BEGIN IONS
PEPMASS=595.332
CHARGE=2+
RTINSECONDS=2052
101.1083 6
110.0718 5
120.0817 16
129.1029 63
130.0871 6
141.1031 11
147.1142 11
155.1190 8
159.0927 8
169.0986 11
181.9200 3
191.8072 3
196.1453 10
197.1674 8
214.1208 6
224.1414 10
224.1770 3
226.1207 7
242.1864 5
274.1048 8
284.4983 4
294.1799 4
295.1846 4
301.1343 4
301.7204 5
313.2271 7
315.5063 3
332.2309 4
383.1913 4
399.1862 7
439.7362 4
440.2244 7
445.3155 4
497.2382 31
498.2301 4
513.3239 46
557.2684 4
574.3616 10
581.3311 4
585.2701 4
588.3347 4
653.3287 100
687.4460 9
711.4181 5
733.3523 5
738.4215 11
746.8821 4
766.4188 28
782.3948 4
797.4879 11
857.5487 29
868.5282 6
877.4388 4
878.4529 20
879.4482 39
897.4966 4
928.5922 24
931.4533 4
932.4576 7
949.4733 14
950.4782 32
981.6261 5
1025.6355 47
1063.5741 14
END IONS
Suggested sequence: KLAPWNWFK
Posterior probability: 0.95
Not ruled out: nothing close
Modified residues: none | Calculated monoisotopic mass: 1188.6444 Da | Backbone bonds with an ion: 4 of 8 | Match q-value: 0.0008 | Protein: Hsp20/alpha crystallin family protein (C3Y92_06030, A0A4V0YQM5) | Location: 7-15 | Observed mass: 1188.649 Da | Residues whose order the peaks leave open: K1-L2, P4-W7
Fragment matches: 129.10 is y1-H2O, 879.45 is b7-NH3, 878.45 is b7-H2O, 120.08 is immonium F, 147.11 is y1, 159.09 is immonium W, 440.22 is b7-NH3²⁺, 313.23 is b3, 101.11 is a1, 130.09 is y1-NH3, 242.19 is b2, 439.74 is b7-H2O²⁺, 931.45 is y7-NH3, 877.44 is y6, 294.18 is y2, 224.18 is b2-H2O

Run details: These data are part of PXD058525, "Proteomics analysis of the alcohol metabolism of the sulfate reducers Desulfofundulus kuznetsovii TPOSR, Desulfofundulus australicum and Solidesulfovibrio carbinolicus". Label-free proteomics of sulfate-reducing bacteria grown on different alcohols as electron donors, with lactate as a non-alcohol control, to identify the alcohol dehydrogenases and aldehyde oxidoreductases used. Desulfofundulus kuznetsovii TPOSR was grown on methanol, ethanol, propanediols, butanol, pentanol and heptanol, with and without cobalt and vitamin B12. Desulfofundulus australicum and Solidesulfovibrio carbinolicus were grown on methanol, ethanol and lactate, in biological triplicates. The peptides result from digestion with trypsin. Measured on Orbitrap Exploris 480 (HCD).